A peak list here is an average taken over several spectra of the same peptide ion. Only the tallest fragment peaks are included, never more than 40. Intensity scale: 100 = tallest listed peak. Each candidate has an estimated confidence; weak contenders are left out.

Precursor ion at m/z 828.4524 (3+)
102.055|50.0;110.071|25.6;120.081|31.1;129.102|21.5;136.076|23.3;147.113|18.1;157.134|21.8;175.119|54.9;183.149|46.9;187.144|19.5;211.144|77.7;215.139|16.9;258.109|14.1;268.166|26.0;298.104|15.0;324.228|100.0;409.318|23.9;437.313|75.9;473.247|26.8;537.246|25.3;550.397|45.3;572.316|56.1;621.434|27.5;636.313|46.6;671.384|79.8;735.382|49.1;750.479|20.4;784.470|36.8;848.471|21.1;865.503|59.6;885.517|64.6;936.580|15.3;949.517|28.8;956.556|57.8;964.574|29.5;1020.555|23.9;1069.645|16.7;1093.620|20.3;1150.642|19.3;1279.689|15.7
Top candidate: PLLIIAEDVEGEALATLVVNTM[+15.9949]R [confident, 99%]
Modified residues: oxidation on M22 | Formula: C109H187N27O36S | Calculated mass: 2482.3353 Da | Cleavages seen: 18 of 22 | Protein's organism: Escherichia coli | Order not fixed by the main ion series: P1-L2, A13-L14, N20-M22
Assigned peaks: y1 at 175.119; y4 at 537.246; y5 at 636.313; y6 at 735.382; y7 at 848.471; y8 at 949.517; y9 at 1020.555; b2 at 211.144; b3 at 324.228; b4 at 437.313; b5 at 550.397; b6 at 621.434; b7 at 750.479; b8 at 865.503; b9 at 964.574; b10 at 1093.620; b11 at 1150.642; b12 at 1279.689; y4-CH4SO at 473.247; y5-CH4SO at 572.316; y6-CH4SO at 671.384; y7-CH4SO at 784.470; y8-CH4SO at 885.517; y9-CH4SO at 956.556; y10-CH4SO at 1069.645; a2 at 183.149; a4 at 409.318; a9 at 936.580; internal TL-CO at 187.144; internal TL at 215.139; internal GEA at 258.109; E immonium at 102.055

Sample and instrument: The sample derives from Escherichia coli. Frag. method: HCD.